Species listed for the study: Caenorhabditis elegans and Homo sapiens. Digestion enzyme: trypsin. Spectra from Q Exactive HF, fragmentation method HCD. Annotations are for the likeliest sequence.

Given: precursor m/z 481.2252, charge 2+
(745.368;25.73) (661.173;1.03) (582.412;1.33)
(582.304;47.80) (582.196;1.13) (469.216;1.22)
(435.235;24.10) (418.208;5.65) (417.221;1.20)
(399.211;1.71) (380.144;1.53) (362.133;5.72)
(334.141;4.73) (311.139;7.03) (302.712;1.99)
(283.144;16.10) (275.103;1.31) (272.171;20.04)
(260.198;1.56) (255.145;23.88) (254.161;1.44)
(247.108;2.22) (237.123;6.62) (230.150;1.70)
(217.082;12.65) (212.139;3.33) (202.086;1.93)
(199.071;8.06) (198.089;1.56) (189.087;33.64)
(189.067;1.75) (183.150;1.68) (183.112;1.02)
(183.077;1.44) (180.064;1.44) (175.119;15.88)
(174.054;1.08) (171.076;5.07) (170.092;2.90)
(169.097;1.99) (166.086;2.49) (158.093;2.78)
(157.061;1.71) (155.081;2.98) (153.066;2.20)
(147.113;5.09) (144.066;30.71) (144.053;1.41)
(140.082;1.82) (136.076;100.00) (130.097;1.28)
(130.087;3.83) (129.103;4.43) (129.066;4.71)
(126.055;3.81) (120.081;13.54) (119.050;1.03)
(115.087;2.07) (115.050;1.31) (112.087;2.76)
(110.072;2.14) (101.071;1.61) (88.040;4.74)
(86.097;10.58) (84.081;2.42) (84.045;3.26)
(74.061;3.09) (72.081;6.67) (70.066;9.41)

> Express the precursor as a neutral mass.
By the relation M = (m/z − 1.00728) × 2, M is 960.436 Da.

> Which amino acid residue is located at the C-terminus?
Arginine, symbol R.

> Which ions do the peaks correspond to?
* 136.076 = immonium Y
* 582.304 = y4
* 189.087 = a2
* 745.368 = y5
* 435.235 = y3
* 255.145 = y2-NH3
* 272.171 = y2
* 283.144 = y4-NH3++
* 175.119 = y1
* 120.081 = immonium F
* 217.082 = b2
* 70.066 = immonium P
* 199.071 = b2-H2O
* 311.139 = int(YF)
* 362.133 = b3-H2O
* 418.208 = y3-NH3
* 88.040 = a1
* 74.061 = immonium T
* 158.093 = y1-NH3
* 112.087 = immonium R-NH3
* 380.144 = b3
* 254.161 = y2-H2O

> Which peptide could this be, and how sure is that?
- DTYFYPR [0.98]

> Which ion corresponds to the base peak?
m/z 136.076 represents immonium Y, namely the immonium ion of tyrosine.